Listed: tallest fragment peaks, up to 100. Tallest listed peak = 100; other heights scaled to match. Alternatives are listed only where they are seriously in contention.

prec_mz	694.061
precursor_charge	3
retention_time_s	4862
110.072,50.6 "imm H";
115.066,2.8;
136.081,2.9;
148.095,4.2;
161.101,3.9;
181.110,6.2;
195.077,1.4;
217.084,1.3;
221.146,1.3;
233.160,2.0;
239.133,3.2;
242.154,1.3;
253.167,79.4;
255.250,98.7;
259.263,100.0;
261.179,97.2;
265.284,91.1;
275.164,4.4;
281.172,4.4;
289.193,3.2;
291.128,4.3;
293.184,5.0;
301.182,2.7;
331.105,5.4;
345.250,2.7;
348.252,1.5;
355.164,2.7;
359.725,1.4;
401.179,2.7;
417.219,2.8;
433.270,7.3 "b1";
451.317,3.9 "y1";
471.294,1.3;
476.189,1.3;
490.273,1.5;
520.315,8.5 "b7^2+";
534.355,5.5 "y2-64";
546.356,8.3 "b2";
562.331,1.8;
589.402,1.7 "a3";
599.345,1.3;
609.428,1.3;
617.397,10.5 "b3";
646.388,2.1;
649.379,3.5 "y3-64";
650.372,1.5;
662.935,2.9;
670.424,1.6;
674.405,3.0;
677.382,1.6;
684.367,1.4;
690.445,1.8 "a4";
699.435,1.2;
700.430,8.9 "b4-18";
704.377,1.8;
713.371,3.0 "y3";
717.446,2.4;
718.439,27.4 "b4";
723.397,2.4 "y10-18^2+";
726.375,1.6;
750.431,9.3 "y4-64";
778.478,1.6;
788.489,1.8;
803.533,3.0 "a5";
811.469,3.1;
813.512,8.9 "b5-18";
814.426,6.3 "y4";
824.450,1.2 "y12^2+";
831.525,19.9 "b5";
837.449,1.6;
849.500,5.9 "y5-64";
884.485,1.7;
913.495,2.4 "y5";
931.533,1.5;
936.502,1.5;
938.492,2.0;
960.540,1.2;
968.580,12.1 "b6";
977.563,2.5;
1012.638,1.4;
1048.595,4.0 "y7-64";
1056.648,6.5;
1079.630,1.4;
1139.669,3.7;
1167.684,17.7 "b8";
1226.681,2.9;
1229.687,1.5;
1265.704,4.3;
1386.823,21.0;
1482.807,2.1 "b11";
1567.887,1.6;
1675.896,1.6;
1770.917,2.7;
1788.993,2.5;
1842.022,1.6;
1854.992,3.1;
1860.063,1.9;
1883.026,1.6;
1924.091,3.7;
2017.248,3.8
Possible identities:
1) [TMTpro]-QIATLHAQVTDM[Oxidation]K[TMTpro] [99%]
PTMs: a TMTpro tag on the N-terminus, oxidation on M12 and a TMTpro tag on K13
Molecular formula: C78[13C]14H156N20[15N]4O27S
Theoretical neutral mass: 2079.1644 Da
Intensity explained: 27%
Cleavages seen: 12 of 12
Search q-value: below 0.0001
Precursor neutral mass: 2079.161 Da

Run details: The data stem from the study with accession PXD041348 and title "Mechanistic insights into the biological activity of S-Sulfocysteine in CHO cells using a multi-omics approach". Sampled organism(s): Cricetulus griseus. Experimental condition: run type: fraction series; strain: CHO-K1 GS; material: cells; extract: tryptic peptides, high pH reversed-phase fraction; fraction: fraction 3. Protein cleavage by trypsin. Instrument of acquisition: timsTOF Pro.